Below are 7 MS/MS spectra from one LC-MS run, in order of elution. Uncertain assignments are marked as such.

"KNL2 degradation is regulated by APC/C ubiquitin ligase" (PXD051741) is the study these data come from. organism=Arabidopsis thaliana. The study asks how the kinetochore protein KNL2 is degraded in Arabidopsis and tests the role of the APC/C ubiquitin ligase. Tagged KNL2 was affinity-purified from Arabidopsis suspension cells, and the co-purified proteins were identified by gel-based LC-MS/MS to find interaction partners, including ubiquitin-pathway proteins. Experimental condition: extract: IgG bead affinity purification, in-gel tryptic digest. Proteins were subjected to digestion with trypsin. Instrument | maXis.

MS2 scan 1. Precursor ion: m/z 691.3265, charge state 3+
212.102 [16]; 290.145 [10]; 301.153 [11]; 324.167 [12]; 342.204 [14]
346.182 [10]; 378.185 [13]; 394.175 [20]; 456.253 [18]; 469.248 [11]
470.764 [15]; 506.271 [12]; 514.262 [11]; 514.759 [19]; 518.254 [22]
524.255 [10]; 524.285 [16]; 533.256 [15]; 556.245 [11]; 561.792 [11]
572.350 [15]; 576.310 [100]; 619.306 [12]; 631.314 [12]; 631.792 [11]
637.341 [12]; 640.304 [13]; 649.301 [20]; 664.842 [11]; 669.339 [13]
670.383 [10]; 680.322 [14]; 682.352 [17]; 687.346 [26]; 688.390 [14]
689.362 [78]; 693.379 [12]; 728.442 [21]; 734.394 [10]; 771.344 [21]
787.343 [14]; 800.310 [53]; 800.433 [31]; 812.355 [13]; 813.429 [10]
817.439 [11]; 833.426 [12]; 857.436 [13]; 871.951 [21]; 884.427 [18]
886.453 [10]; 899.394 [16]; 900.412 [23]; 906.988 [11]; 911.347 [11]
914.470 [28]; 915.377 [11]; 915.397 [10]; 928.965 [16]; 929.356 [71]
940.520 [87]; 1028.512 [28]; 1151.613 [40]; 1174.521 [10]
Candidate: SVHVTYLNNLEEDDMYK isolated at M+2
Probability correct: 99%
Calculated monoisotopic mass: 2068.9412 Da
Marked peaks:
- y(7), 929.356
- y(6), 800.310
- b(7), 800.433
- b(9), 1028.512
- b(8), 914.470
- b(6), 687.346
- b(9)^2, 514.759
- b(5), 524.285
- b(6)-H2O, 669.339
- b(3), 324.167
- b(5)-H2O, 506.271
- y(4), 556.245
- y(7)-H2O, 911.347

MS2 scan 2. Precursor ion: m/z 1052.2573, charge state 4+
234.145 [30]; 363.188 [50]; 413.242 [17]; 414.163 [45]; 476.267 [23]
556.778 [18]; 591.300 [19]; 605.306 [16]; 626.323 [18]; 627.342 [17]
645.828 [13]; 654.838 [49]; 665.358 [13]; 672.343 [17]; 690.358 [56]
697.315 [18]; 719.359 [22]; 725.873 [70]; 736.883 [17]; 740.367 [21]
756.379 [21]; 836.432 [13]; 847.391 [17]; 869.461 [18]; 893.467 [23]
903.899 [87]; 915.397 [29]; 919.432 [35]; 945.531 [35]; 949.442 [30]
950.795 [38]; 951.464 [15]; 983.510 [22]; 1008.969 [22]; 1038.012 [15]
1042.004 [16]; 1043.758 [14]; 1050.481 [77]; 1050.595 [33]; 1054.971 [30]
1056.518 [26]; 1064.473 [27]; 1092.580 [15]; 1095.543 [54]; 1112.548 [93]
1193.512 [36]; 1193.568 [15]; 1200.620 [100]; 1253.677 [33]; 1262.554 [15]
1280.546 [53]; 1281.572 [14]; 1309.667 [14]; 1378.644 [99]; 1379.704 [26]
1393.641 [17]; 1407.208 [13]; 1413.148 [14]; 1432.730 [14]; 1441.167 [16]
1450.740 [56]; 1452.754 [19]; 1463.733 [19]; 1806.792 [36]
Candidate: ILGEDVELNEPVAAP[Oxidation]ATDKPNPLPSNDISEDTEQDLESK
Probability correct: 35%
Runners-up: ILGEDVELNEPVAAPATDKP[Oxidation]NPLPSNDISEDTEQDLESK 35%; none of these 30%
The site of the modification is ambiguous.
Marked peaks under the best match:
- b(23)^2, 1200.620
- y(25)^2, 1378.644
- b(10), 1112.548
- y(16)^2, 903.899
- b(14), 1450.740
- b(21)^2, 1095.543
- y(11), 1280.546
- y(3), 363.188
- int PSND, 414.163
- y(16), 1806.792
- y(10), 1193.512
- y(25)^3, 919.432
- y(8), 949.442
- y(2), 234.145
- y(9), 1064.473
- b(13), 1379.704
- y(4), 476.267
- y(18)^2, 1008.969
- y(6), 719.359
- b(9), 983.510
- b(7), 756.379
- b(28)^2, 1463.733
- y(5), 591.300
- b(8), 869.461
- y(12)^2, 697.315
- b(6), 627.342
- y(12), 1393.641
- b(4), 413.242
- y(27)-NH3^2, 1441.167
- y(11)-H2O, 1262.554
- b(14)-H2O, 1432.730
- b(27)^2, 1407.208

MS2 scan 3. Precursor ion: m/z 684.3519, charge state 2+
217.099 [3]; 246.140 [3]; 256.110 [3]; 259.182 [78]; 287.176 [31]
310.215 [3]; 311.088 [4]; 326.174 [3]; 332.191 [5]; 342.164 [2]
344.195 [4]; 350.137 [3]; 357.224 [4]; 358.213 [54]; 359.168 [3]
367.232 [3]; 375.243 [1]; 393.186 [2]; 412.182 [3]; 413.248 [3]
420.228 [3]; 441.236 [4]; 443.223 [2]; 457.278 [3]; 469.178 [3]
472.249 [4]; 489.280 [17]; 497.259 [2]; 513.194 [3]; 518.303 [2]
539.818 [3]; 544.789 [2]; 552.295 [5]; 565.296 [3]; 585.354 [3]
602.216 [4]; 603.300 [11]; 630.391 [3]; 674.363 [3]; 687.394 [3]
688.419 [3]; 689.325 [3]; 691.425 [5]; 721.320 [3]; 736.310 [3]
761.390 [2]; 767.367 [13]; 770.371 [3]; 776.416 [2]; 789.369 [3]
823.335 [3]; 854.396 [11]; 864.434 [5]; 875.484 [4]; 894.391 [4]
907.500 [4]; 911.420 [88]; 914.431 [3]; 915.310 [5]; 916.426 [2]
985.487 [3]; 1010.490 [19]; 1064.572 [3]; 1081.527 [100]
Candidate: [Delta:H(2)C(2)]-FLAVGSYDNTVR
Probability correct: 85%
Runners-up: none of these 15%
Calculated monoisotopic mass: 1366.6881 Da
Marked peaks:
- y(10), 1081.527
- y(8), 911.420
- a(2), 259.182
- b(3), 358.213
- b(2), 287.176
- y(9), 1010.490
- y(4), 489.280
- y(6), 767.367
- y(7), 854.396
- y(8)-NH3, 894.391
- y(4)-NH3, 472.249
- y(3)-H2O, 357.224
- b(4), 457.278

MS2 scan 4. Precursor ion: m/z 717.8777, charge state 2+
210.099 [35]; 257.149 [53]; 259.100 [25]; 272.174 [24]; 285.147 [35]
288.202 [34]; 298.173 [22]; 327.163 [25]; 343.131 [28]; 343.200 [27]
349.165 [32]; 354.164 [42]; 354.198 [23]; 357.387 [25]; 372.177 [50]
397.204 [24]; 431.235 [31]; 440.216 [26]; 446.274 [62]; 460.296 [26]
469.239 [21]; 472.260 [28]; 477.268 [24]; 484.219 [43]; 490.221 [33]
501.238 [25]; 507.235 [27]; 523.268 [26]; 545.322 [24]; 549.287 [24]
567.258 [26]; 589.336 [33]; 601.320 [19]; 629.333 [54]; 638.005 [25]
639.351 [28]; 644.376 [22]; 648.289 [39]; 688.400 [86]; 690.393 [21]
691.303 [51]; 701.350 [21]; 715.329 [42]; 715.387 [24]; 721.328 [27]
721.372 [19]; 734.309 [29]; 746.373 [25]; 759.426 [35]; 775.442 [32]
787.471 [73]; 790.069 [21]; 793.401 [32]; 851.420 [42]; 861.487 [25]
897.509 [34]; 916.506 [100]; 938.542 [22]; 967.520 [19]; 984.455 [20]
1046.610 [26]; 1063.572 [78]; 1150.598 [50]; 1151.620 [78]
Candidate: [Acetyl]-LESFEVELASLR
Probability correct: 90%
Calculated monoisotopic mass: 1433.7402 Da
Marked peaks:
- y(8), 916.506
- y(6), 688.400
- y(9), 1063.572
- y(7), 787.471
- y(4), 446.274
- a(2), 257.149
- y(10), 1150.598
- b(3), 372.177
- b(3)-H2O, 354.164
- b(5), 648.289
- b(2), 285.147
- y(2), 288.202
- b(4)-H2O, 501.238

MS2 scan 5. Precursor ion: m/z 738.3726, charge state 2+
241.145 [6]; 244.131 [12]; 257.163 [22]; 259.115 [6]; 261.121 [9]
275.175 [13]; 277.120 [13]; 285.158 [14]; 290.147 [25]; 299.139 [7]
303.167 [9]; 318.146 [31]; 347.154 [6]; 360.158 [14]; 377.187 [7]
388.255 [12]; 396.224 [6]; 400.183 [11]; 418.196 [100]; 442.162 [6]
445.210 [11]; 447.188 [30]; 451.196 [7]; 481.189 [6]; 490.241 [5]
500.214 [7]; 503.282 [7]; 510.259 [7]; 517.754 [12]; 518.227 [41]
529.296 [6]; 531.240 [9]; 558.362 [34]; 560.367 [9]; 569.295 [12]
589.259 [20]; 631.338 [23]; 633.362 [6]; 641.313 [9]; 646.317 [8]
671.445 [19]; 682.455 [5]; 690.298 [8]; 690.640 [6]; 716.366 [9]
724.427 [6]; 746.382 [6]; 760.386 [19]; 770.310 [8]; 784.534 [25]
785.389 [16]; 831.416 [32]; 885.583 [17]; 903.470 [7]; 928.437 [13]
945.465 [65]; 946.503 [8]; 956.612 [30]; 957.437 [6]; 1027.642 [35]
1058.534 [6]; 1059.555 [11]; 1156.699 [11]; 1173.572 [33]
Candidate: [Acetyl]-LFDINAELVEDR
Probability correct: 85%
Runners-up: none of these 15%
Calculated monoisotopic mass: 1474.7304 Da
Marked peaks:
- b(3), 418.196
- y(8), 945.465
- y(10), 1173.572
- y(7), 831.416
- y(2), 290.147
- y(5), 631.338
- y(6), 760.386
- b(2)-H2O, 285.158
- a(2), 275.175
- y(8)-NH3, 928.437
- b(3)-H2O, 400.183
- b(6), 716.366
- b(2), 303.167
- y(9), 1058.534

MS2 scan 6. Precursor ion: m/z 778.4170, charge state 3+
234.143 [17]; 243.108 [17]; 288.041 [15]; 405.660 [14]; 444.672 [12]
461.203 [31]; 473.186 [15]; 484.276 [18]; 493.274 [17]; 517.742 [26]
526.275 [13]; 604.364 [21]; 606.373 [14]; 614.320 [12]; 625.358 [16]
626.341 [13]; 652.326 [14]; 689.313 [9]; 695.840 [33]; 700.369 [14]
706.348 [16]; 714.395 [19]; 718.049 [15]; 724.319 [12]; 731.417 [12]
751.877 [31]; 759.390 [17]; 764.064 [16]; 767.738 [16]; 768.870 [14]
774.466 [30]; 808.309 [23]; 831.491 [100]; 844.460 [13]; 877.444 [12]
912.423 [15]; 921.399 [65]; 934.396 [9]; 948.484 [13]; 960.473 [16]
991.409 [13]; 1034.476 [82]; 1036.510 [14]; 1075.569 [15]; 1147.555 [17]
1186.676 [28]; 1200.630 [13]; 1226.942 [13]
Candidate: [Acetyl]-RDDSEYLLLNQLGGILGLSSK
Probability correct: 30%
Runners-up: none of these 70%
Marked peaks:
- y(9), 831.491
- b(8), 1034.476
- b(7), 921.399
- b(7)^2, 461.203
- b(12)^2, 751.877
- y(8), 774.466
- y(12), 1186.676
- b(8)^2, 517.742
- b(6), 808.309
- y(6), 604.364
- y(2), 234.143
- int NQ, 243.108
- b(9), 1147.555

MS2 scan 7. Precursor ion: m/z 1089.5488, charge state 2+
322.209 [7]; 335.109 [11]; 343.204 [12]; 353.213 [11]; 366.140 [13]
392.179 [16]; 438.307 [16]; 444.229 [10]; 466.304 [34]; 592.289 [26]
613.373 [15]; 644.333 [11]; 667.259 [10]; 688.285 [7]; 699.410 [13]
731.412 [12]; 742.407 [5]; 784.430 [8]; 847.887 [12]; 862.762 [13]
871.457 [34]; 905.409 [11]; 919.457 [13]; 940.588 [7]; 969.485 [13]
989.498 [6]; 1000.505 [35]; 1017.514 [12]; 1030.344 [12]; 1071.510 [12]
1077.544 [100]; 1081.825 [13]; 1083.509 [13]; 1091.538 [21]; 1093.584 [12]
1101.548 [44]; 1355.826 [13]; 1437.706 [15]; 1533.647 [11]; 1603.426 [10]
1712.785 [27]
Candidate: [Delta:H(2)C(2)]-VLNIFEEETPQIFSLC[Carbamidomethyl]GR
Probability correct: 40%
Runners-up: none of these 60%
Marked peaks:
- y(9), 1077.544
- b(9), 1101.548
- b(8), 1000.505
- b(4), 466.304
- b(7), 871.457
- y(14), 1712.785
- y(5), 592.289
- a(4), 438.307
- b(5), 613.373
- y(14)-H2O^2, 847.887
- b(3), 353.213
- b(6), 742.407